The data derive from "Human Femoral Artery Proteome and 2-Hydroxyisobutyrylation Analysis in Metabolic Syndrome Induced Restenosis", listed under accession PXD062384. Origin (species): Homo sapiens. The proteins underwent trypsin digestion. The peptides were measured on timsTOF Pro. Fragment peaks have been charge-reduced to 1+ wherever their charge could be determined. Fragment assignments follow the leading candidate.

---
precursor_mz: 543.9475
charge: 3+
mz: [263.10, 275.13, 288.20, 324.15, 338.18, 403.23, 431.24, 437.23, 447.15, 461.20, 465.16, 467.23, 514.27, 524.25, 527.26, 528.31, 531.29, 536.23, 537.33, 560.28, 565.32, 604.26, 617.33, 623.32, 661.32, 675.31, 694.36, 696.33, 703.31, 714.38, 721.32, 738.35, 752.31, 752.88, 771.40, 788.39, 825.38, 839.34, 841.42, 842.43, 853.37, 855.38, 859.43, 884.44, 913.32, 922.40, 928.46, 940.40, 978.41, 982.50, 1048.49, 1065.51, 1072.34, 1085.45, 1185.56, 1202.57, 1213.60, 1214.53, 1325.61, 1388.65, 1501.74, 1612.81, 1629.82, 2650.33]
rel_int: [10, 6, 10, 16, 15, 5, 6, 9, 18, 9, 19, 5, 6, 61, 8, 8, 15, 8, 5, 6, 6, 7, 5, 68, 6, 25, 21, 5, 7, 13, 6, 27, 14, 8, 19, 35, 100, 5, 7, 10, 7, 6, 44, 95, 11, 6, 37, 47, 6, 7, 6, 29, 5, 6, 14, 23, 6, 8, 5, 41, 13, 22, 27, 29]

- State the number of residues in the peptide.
  Number of residues: 12.

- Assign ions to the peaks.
  288.20 = y2; 531.29 = y4; 694.36 = y5; 841.42 = y6; 928.46 = y7; 1065.51 = y8; 1202.57 = y9; 1388.65 = y10; 1501.74 = y11; 565.32 = b4; 1213.60 = b9; 514.27 = y4-NH3; 1048.49 = y8-NH3; 524.25 = y8-H2O^2; 1185.56 = y9-NH3; 771.40 = b6-H2O; 1325.61 = b10-NH3; 1629.82 = parent; 437.23 = int IWH

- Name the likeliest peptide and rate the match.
  KIWHHSFYNELR [0.99]